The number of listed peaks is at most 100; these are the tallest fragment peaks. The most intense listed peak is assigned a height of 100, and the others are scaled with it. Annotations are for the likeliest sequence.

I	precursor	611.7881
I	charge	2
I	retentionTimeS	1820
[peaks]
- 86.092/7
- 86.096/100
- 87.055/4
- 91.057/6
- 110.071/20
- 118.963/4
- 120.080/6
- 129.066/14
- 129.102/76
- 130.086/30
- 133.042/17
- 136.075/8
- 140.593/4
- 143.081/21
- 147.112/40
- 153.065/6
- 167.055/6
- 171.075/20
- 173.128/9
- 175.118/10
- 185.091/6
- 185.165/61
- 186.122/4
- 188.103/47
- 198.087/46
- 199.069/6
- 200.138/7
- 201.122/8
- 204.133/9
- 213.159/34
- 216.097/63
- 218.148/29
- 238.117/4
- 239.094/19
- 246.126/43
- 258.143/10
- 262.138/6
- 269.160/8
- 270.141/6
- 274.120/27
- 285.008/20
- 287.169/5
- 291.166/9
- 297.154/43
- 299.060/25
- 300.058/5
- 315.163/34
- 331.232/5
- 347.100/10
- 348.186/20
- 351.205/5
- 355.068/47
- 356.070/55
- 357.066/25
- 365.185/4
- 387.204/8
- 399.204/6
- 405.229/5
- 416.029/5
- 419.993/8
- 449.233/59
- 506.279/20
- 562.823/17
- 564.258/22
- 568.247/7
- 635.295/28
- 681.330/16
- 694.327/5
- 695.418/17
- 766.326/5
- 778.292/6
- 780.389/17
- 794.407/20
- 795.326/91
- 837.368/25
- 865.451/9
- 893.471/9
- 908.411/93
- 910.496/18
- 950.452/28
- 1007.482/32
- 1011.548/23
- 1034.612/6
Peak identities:
- 147.112: y1
- 204.133: y2
- 291.166: y3
- 348.186: y4
- 449.233: y5
- 564.258: y6
- 635.295: y7
- 795.326: y8
- 908.411: y9
- 1007.482: y10
- 216.097: b2
- 315.163: b3
- 129.102: y1-H2O
- 130.086: y1-NH3
- 186.122: y2-H2O
- 274.120: y6-NH3²⁺
- 778.292: y8-NH3
- 198.087: b2-H2O
- 199.069: b2-NH3
- 297.154: b3-H2O
- 87.055: a1
- 188.103: a2
- 287.169: a3
- 173.128: TV-CO internal
- 185.165: VI-CO internal
- 201.122: TV internal
- 213.159: VI internal
- 347.100: C[Carbamidomethyl]AD internal
- 86.096: imm(L/I)
- 133.042: imm(C(cam))
Proposed peptide: NTVIC[Carbamidomethyl]ADTGSGK
Probability: 99%
Chemical formula: C48H83N15O20S; Calculated mass: 1221.5660 Da; Intensity explained: 58%; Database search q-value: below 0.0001

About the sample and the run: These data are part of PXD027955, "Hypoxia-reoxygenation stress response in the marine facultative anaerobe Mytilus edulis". The sample was obtained from Mytilus edulis. The sample: material: digestive gland mitochondria; extract: phosphoprotein enrichment; treatment: normoxic control. Protease used: trypsin. Note that the instrument was Q Exactive.